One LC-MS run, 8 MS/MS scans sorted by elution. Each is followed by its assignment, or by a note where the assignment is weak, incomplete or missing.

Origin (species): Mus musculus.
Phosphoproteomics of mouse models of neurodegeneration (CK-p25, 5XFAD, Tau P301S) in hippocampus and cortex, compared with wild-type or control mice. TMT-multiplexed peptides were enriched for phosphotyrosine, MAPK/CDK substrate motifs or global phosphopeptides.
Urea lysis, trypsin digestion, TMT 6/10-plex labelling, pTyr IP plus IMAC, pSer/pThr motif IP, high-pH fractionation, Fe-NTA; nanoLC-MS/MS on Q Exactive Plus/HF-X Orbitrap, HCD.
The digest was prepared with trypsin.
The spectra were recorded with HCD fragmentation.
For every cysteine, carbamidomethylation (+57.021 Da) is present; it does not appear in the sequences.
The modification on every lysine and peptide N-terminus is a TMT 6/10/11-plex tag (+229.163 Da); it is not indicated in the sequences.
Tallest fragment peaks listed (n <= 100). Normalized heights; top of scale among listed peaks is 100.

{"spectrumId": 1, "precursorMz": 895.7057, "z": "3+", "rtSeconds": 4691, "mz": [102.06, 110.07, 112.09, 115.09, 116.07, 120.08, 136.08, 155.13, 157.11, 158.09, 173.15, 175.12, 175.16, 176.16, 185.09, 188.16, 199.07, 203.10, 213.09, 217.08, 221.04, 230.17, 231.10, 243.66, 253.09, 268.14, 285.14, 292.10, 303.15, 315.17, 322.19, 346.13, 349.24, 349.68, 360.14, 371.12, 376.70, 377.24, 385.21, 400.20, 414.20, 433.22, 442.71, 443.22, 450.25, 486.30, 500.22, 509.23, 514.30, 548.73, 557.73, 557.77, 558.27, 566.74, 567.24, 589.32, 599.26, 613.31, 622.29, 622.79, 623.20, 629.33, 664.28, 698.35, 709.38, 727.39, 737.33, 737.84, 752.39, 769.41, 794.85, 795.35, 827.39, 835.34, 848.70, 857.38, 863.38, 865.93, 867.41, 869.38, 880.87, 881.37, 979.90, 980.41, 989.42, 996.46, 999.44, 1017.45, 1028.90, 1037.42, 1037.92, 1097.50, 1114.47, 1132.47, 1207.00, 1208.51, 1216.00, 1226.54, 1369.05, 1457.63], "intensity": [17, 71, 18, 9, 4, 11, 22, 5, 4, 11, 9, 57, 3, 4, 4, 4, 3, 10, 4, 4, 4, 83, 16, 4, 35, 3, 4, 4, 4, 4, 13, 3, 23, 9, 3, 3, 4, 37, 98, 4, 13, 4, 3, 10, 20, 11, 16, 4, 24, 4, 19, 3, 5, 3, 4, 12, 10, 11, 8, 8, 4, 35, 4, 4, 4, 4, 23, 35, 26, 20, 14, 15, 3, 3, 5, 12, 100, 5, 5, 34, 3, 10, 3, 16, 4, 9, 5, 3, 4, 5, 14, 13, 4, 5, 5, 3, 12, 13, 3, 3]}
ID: FHDS[Phospho]EGDDTEETEDYRQFR
Confidence in the match: firm, 99%
Peak identities: 102.06 immonium E | 110.07 immonium H | 112.09 immonium R-NH3 | 120.08 immonium F | 136.08 immonium Y | 157.11 y1-H2O | 158.09 y1-NH3 | 175.12 y1 | 199.07 int(DT-H2O) | 203.10 int(TE-CO) | 213.09 int(TE-H2O) | 217.08 int(DT) | 230.17 whole tag | 231.10 int(TE) | 253.09 int(HD) | 315.17 b3 2+ | 322.19 y2 | 346.13 int(DTE) | 349.24 a1 | 349.68 b4-H3PO4 2+ | 360.14 int(TEE) | 376.70 y5-NH3 2+ | 377.24 b1 | 385.21 y5 2+ | 414.20 b5-H3PO4 2+ | 433.22 y3-NH3 | 442.71 b6-H3PO4 2+ | 450.25 y3 | 486.30 a2 | 500.22 b7-H3PO4 2+ | 514.30 b2 | 557.73 b8-H3PO4 2+ | 557.77 y8 2+ | 589.32 y4-NH3 | 622.29 y9 2+ | 622.79 y9 2+ 13C | 629.33 b3 | 698.35 b4-H3PO4 | 737.33 y11 2+ | 737.84 y11 2+ 13C | 752.39 y5-NH3 | 769.41 y5 | 794.85 y12 2+ | 795.35 y12 2+ 13C | 827.39 b5-H3PO4 | 867.41 y6-NH3 | 880.87 y14 2+ | 979.90 y16-H3PO4 2+ | 996.46 y7-NH3 | 999.44 b7-H3PO4 | 1028.90 y16 2+ | 1037.42 y17-H3PO4 2+ | 1097.50 y8-NH3 | 1114.47 b8-H3PO4 | 1207.00 b18-H3PO4 2+ | 1226.54 y9-NH3

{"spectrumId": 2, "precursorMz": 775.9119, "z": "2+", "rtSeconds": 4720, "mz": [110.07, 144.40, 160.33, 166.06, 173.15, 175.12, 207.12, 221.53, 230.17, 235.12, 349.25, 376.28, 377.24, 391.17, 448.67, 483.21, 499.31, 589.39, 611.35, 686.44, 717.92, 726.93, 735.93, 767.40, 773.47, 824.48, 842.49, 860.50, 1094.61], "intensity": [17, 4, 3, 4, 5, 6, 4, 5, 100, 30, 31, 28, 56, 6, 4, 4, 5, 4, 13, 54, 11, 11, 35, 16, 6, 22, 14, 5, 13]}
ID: FPHS[Phospho]SPNVK
Confidence in the match: fair, 75%
Not ruled out: FPHSS[Phospho]PNVK (speculative, 25%)
Too few site-determining ions to place the modification firmly.
Peak identities (best match): 110.07 immonium H | 207.12 int(PH-CO) | 230.17 whole tag | 235.12 int(PH) | 349.25 a1 | 376.28 y1 | 377.24 b1 | 589.39 y3 | 611.35 b3 | 686.44 y4 | 726.93 parent-H3PO4 2+ | 767.40 parent-NH3 2+ | 773.47 y5 | 842.49 y6-H3PO4

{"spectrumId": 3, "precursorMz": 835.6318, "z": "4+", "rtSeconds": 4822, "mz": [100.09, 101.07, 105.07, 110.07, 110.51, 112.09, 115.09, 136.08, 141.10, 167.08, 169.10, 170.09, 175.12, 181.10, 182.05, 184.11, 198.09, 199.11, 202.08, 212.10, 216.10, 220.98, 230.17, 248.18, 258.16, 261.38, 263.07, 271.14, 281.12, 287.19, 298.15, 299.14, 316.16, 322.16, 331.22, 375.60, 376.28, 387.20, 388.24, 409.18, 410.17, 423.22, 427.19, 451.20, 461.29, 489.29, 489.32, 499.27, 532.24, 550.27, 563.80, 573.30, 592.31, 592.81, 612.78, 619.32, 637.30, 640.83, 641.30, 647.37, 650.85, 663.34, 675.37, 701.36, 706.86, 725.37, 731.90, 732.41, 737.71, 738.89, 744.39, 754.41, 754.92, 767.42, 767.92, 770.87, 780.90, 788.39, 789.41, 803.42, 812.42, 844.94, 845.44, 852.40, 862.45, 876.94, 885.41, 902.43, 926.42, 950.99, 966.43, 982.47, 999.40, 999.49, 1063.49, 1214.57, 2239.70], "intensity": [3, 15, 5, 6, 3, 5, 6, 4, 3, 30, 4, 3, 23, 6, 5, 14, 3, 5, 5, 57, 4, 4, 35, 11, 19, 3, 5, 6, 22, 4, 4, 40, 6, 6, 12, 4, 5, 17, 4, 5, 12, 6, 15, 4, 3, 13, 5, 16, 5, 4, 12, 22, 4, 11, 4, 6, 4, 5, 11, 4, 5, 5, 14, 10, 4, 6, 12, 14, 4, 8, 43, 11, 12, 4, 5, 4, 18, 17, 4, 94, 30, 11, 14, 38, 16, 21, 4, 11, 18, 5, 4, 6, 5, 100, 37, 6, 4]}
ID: TGTWS[Phospho]PERGPPIDM[Oxidation]PNSQPNSQSVEM[Oxidation]R
Confidence in the match: firm, 99%
Peak identities: 101.07 immonium Q | 112.09 immonium R-NH3 | 175.12 y1 | 230.17 whole tag | 258.16 y2-CH4SO | 281.12 int(PNS-H2O) | 299.14 int(PNS) | 322.16 y2 | 331.22 b1 | 387.20 y3-CH4SO | 388.24 b2 | 423.22 int(PPID) | 427.19 int(PNSQ) | 451.20 y3 | 461.29 a3 | 489.29 b3 | 532.24 y9 2+ | 550.27 y4 | 563.80 b8-H3PO4 2+ | 573.30 y5-CH4SO | 592.31 b9-H3PO4 2+ | 612.78 b8 2+ | 637.30 y5 | 640.83 b10-H3PO4 2+ | 641.30 b9 2+ | 647.37 a4 | 675.37 b4 | 701.36 y6-CH4SO | 744.39 b5-H3PO4 | 788.39 y7-CH4SO | 803.42 b13-H3PO4 2+ | 876.94 b14-H3PO4 2+ | 902.43 y8-CH4SO | 966.43 y8 | 999.49 y9-CH4SO | 1063.49 y9 | 1214.57 y11-CH4SO

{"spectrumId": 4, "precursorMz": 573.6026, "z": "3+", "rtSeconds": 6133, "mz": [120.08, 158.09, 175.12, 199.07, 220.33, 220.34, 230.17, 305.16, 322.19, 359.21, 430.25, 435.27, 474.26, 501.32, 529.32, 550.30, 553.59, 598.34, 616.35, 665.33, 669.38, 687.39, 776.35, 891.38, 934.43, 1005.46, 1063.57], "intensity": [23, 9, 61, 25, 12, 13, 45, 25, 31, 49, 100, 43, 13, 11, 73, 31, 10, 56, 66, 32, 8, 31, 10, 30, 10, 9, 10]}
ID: EAVSAAS[Phospho]EDDIFR
Confidence in the match: firm, 99%
Peak identities: 120.08 immonium F | 158.09 y1-NH3 | 175.12 y1 | 230.17 whole tag | 305.16 y2-NH3 | 322.19 y2 | 359.21 b1 | 430.25 b2 | 435.27 y3 | 501.32 a3 | 529.32 b3 | 550.30 y4 | 598.34 b4-H2O | 616.35 b4 | 665.33 y5 | 669.38 b5-H2O | 687.39 b5 | 776.35 y6-H2O | 934.43 y8-H3PO4 | 1005.46 y9-H3PO4

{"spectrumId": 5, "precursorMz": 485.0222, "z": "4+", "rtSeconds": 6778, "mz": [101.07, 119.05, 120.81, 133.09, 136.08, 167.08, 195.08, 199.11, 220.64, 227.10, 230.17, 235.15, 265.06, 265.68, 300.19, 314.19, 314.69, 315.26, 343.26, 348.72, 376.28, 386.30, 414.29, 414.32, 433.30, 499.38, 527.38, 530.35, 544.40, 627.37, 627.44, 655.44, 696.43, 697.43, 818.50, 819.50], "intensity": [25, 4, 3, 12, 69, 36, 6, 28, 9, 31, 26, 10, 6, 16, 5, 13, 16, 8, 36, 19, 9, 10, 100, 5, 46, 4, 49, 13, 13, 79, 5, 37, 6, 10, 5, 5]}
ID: LALQYVPEPS[Phospho]PGK
Confidence in the match: firm, 99%
Peak identities: 101.07 immonium Q | 136.08 immonium Y | 199.11 int(PE-CO) | 227.10 int(PE) | 230.17 whole tag | 265.06 int(PS[Phospho]) | 265.68 y3 2+ | 300.19 y4-H3PO4 2+ | 315.26 a1 | 343.26 b1 | 348.72 y5-H3PO4 2+ | 376.28 y1 | 386.30 a2 | 414.29 b2 | 433.30 y2 | 499.38 a3 | 527.38 b3 | 530.35 y3 | 627.44 a4 | 655.44 b4 | 696.43 y5-H3PO4 | 818.50 b5

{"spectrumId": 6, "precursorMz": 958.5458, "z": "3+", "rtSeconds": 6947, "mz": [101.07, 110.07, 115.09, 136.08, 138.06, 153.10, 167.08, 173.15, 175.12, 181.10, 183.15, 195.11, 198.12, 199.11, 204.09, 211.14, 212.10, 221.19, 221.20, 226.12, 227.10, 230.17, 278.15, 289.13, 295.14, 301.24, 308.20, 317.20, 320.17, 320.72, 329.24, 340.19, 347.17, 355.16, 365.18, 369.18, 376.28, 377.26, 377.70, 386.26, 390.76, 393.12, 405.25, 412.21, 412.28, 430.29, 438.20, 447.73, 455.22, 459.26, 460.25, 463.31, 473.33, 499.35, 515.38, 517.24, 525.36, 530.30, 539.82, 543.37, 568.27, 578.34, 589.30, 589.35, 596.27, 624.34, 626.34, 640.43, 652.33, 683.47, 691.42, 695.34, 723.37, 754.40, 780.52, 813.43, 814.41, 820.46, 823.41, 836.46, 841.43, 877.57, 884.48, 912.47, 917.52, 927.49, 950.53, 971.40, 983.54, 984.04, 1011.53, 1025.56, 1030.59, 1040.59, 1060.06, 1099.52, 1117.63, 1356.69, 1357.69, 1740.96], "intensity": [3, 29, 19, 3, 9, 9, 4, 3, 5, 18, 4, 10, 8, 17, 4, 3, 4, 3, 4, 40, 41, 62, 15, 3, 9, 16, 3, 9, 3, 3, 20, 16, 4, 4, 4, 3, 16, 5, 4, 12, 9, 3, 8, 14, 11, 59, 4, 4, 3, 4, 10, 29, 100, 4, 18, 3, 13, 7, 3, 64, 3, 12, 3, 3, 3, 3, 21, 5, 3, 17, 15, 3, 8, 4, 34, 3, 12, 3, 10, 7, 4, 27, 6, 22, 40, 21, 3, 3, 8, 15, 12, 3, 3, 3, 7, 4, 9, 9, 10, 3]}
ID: VTIPPPSSSVAISNHVT[Phospho]PPPIPK
Confidence in the match: speculative, 35%
Not ruled out: VTIPPPSS[Phospho]SVAISNHVTPPPIPK (speculative, 20%); VTIPPPS[Phospho]SSVAISNHVTPPPIPK (speculative, 20%); VTIPPPSSS[Phospho]VAISNHVTPPPIPK (speculative, 10%)
Too few site-determining ions to place the modification firmly.
Peak identities (best match): 110.07 immonium H | 230.17 whole tag | 301.24 a1 | 308.20 int(IPP) | 329.24 b1 | 369.18 int(PPSS) | 376.28 y1 | 390.76 y5 2+ | 405.25 int(IPPP) | 412.28 b2-H2O | 430.29 b2 | 473.33 y2 | 515.38 a3 | 525.36 b3-H2O | 543.37 b3 | 640.43 b4 | 683.47 y4 | 780.52 y5 | 877.57 y6 | 1011.53 y17-H2O 2+ | 1060.06 y18-H2O 2+

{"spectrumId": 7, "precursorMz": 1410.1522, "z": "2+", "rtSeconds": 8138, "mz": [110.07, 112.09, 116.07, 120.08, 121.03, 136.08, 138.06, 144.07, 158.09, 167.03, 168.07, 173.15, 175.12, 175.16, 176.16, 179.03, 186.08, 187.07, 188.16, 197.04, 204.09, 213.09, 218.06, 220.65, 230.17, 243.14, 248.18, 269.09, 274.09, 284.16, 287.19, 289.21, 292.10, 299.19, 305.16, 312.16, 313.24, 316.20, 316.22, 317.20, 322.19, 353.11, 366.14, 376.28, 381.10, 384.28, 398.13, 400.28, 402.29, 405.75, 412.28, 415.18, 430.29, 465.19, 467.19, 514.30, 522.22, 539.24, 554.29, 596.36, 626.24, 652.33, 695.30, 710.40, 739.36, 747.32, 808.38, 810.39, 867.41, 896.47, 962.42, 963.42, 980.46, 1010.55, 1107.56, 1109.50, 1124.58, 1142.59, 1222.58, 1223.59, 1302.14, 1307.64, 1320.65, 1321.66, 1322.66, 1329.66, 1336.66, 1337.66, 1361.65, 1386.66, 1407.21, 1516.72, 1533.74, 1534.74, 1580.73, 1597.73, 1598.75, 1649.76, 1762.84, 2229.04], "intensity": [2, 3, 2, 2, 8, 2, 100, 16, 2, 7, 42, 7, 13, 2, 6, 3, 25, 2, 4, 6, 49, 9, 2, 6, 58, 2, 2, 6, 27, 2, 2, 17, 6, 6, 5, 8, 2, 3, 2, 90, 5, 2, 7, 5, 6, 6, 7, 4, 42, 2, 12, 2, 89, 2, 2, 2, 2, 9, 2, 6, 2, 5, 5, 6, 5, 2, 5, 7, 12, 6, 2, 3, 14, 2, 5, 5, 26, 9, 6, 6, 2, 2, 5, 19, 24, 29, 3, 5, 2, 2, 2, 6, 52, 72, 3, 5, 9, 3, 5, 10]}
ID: SLPS[Phospho]NGELDPDVLESM[Oxidation]ASLGCFR
Confidence in the match: firm, 98%
Peak identities: 112.09 immonium R-NH3 | 120.08 immonium F | 158.09 y1-NH3 | 175.12 y1 | 230.17 whole tag | 289.21 a1 | 305.16 y2-NH3 | 312.16 int(PDV) | 317.20 b1 | 322.19 y2 | 402.29 a2 | 412.28 b2-H2O | 415.18 int(GELD) | 430.29 b2 | 465.19 y3-NH3 | 522.22 y4-NH3 | 539.24 y4 | 554.29 int(PDVLE) | 596.36 b4-H3PO4 | 652.33 y5 | 710.40 b5-H3PO4 | 739.36 y6 | 808.38 b5 | 810.39 y7 | 896.47 b7-H3PO4 | 980.46 y9-CH4SO | 1109.50 y10-CH4SO | 1124.58 b9-H3PO4 | 1321.66 y12-CH4SO | 1322.66 y12-CH4SO 13C | 1336.66 b11-H3PO4 | 1533.74 y14-CH4SO | 1534.74 y14-CH4SO 13C | 1597.73 y14

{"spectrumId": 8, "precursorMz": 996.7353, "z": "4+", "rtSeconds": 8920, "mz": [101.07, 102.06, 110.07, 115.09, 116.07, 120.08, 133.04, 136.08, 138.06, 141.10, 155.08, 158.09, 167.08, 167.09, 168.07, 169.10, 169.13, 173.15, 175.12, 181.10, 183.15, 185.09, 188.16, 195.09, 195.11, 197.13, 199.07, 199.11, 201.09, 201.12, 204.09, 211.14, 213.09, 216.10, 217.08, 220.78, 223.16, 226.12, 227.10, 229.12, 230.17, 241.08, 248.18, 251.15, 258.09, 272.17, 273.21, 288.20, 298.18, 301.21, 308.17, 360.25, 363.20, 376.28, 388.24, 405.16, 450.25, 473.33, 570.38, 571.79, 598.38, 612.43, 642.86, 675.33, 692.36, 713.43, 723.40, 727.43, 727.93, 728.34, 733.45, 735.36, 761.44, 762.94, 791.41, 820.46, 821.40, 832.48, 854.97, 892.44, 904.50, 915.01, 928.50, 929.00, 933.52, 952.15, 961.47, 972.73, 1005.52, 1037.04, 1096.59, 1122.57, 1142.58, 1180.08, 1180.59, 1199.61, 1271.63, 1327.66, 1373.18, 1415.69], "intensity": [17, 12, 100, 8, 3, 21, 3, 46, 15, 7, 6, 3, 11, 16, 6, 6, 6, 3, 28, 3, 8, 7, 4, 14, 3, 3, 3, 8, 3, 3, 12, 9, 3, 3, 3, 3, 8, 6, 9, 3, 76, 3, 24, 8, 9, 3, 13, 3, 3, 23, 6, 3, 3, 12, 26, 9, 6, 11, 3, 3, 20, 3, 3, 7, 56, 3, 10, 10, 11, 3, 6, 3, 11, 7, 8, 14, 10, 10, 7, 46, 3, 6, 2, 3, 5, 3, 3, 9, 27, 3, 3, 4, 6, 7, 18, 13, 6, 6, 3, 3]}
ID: ASPLYATYKADS[Phospho]FSEGDDLSQGHLAEPCFLR
Confidence in the match: good, 85%
Not ruled out: ASPLYATYKADSFS[Phospho]EGDDLSQGHLAEPCFLR (speculative, 15%)
Too few site-determining ions to place the modification firmly.
Peak identities (best match): 101.07 immonium Q | 102.06 immonium E | 110.07 immonium H | 120.08 immonium F | 133.04 immonium C(cam) | 136.08 immonium Y | 158.09 y1-NH3 | 167.08 int(SP-H2O) | 167.09 int(GH-CO) | 175.12 y1 | 183.15 int(PL-CO) | 185.09 int(SP) | 195.09 int(GH) | 199.07 int(SE-H2O) | 199.11 int(EP-CO) | 201.09 int(AE) | 201.12 int(LS) | 211.14 int(PL) | 216.10 int(SQ) | 217.08 int(SE) | 223.16 int(HL-CO) | 227.10 int(EP) | 229.12 int(DL) | 230.17 whole tag | 251.15 int(HL) | 258.09 int(PC) | 273.21 a1 | 288.20 y2 | 298.18 int(SPL) | 301.21 b1 | 308.17 int(GHL) | 360.25 a2 | 388.24 b2 | 405.16 int(PCF) | 570.38 a4 | 571.79 y9 2+ | 598.38 b4 | 675.33 y5-NH3 | 692.36 y5 | 727.43 b9 2+ | 727.93 b9 2+ 13C | 733.45 a5 | 761.44 b5 | 762.94 b10 2+ | 820.46 b11 2+ | 821.40 y6 | 832.48 b6 | 854.97 b12-H3PO4 2+ | 892.44 y7 | 928.50 b13-H3PO4 2+ | 929.00 b13-H3PO4 2+ 13C | 933.52 b7 | 1005.52 y8 | 1096.59 b8 | 1122.57 b17-H3PO4 2+ | 1142.58 y9 | 1180.08 b18-H3PO4 2+ | 1180.59 b18-H3PO4 2+ 13C | 1199.61 y10 | 1327.66 y11